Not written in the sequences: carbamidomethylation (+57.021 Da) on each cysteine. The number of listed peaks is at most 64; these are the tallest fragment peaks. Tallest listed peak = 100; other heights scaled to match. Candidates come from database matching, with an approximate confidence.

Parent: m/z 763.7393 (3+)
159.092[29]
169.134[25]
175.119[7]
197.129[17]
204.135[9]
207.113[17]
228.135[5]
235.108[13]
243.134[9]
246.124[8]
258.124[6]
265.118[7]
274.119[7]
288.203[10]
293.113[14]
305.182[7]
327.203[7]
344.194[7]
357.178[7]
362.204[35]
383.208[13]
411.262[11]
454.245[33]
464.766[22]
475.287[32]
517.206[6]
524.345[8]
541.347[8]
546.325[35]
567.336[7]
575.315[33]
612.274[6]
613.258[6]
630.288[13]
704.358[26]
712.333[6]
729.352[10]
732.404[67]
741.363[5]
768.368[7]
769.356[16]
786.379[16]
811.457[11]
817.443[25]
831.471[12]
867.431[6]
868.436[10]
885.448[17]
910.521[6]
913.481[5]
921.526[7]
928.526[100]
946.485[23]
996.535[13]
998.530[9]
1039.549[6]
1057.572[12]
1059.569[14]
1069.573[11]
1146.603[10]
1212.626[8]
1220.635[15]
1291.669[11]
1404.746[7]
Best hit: GVSWENIVIAYEPVWAIGTGK (prob. 0.99)
Chemical formula: C108H161N25O30 | Calculated mass: 2288.1841 Da | Precursor error: +5.2 ppm | Cleavages seen: 13 of 20 | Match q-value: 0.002 | Observed mass: 2288.196 Da
Interpreted peaks:
159.092[29] [W immonium]
169.134[25] [int(PV-CO)]
175.119[7] [unassigned]
197.129[17] [int(PV)]
204.135[9] [y2]
207.113[17] [int(AY-CO)]
228.135[5] [int(NI)]
235.108[13] [int(AY)]
243.134[9] [unassigned]
246.124[8] [int(SW-CO)]
258.124[6] [int(WA)]
265.118[7] [int(YE-CO)]
274.119[7] [int(SW)]
288.203[10] [unassigned]
293.113[14] [int(YE)]
305.182[7] [y3]
327.203[7] [int(NIV)]
344.194[7] [y4-H2O]
357.178[7] [int(ENI)]
362.204[35] [y4]
383.208[13] [int(PVW)]
411.262[11] [unassigned]
454.245[33] [int(PVWA)]
464.766[22] [y9²⁺]
475.287[32] [y5]
517.206[6] [int(SWEN)]
524.345[8] [unassigned]
541.347[8] [unassigned]
546.325[35] [y6]
567.336[7] [unassigned]
575.315[33] [unassigned]
612.274[6] [unassigned]
613.258[6] [unassigned]
630.288[13] [unassigned]
704.358[26] [unassigned]
712.333[6] [unassigned]
729.352[10] [unassigned]
732.404[67] [y7]
741.363[5] [unassigned]
768.368[7] [b7-H2O]
769.356[16] [b7-NH3]
786.379[16] [b7]
811.457[11] [unassigned]
817.443[25] [unassigned]
831.471[12] [y8]
867.431[6] [b8-H2O]
868.436[10] [unassigned]
885.448[17] [b8]
910.521[6] [y9-H2O]
913.481[5] [unassigned]
921.526[7] [unassigned]
928.526[100] [y9]
946.485[23] [unassigned]
996.535[13] [unassigned]
998.530[9] [b9]
1039.549[6] [y10-H2O]
1057.572[12] [y10]
1059.569[14] [unassigned]
1069.573[11] [b10]
1146.603[10] [unassigned]
1212.626[8] [unassigned]
1220.635[15] [y11]
1291.669[11] [y12]
1404.746[7] [y13]
Probable second peptide in the scan: IPTVISAEGQFSLELEGTELR (3+, m/z 763.74): y1 175.119, y2 288.203, b4 411.262, b5 524.345, y5 575.315, y6 704.358, b8 811.457, y7 817.443, y8 946.485, b10 996.535, y9 1059.569, y10 1146.603

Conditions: Proteolysis: trypsin. The experiment used HCD for fragmentation.